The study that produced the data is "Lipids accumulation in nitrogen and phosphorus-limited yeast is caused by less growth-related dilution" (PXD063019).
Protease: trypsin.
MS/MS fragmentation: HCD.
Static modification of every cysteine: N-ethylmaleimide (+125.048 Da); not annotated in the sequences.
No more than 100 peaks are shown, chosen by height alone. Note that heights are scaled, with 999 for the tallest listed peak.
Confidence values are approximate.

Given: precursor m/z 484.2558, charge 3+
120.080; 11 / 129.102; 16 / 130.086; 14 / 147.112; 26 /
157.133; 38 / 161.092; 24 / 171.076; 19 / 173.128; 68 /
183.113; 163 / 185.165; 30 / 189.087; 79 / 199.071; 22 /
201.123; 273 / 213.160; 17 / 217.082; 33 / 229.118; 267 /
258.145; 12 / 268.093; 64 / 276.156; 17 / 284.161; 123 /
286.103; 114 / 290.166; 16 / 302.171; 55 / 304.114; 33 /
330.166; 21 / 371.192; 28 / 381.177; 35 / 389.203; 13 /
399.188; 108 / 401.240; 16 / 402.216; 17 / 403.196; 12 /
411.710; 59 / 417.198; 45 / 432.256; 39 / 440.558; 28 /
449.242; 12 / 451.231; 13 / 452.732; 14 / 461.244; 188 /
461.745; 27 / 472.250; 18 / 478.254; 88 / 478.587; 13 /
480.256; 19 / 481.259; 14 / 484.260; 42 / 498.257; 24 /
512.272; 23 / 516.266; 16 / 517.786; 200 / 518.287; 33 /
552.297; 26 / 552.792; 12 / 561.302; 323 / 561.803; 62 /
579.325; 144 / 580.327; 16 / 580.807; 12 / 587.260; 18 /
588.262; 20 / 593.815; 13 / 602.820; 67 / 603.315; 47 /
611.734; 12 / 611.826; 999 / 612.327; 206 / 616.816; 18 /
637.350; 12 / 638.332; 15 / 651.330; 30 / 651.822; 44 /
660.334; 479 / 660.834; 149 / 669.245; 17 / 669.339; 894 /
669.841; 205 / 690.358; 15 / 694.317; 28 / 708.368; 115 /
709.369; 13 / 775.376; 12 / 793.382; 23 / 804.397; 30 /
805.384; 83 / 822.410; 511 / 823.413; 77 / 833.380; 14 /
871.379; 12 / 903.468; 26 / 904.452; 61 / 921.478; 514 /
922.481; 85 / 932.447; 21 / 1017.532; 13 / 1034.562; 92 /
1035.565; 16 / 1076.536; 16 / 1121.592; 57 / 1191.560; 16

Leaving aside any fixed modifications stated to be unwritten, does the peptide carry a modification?
No.

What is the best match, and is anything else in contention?
  LDTSIVNEFREK [firm]

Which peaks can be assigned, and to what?
immonium F	120.080
y1-H2O+	129.102
y1-NH3+	130.086
y1+	147.112
internal TS-CO	161.092
internal TS-H2O	171.076
internal IV-CO	185.165
internal TS	189.087
internal DT-H2O	199.071
a2+	201.123
internal IV	213.160
internal DT	217.082
b2+	229.118
y2-H2O+	258.145
y2+	276.156
internal DTS-H2O	286.103
y4++	290.166
a3+	302.171
internal DTS	304.114
b3+	330.166
a4+	389.203
b4-H2O+	399.188
internal TSIV	401.240
y6-NH3++	403.196
y6++	411.710
b4+	417.198
y3+	432.256
y7-NH3++	452.732
y7++	461.244
y7++ isotope	461.745
precursor-H2O+++	478.254
precursor-H2O+++ isotope	478.587
precursor+++	484.260
b5-H2O+	512.272
y8++	517.786
y8++ isotope	518.287
y9-H2O++	552.297
y9-NH3++	552.792
y9++	561.302
y9++ isotope	561.803
y4+	579.325
y4+ isotope	580.327
y10-H2O++	602.820
y10++	611.826
y10++ isotope	612.327
y11-H2O++	660.334
y11-H2O++ isotope	660.834
y11++	669.339
y11++ isotope	669.841
y5-H2O+	690.358
y5+	708.368
y5+ isotope	709.369
y6-H2O+	804.397
y6-NH3+	805.384
y6+	822.410
y6+ isotope	823.413
y7-H2O+	903.468
y7-NH3+	904.452
y7+	921.478
y7+ isotope	922.481
y8-NH3+	1017.532
y8+	1034.562
y8+ isotope	1035.565
y9+	1121.592

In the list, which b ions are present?
b2, b3 and b4.

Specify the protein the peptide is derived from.
Heat shock protein 70 family (Rt10032_c21g6535, A0A511KQ69, Rhodotorula toruloides), residues 556 to 567; it is shared, with other genes numbering 2.

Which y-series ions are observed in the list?
y1, y2, y3, y4, y5, y6, y7, y8, y9, y10 and y11.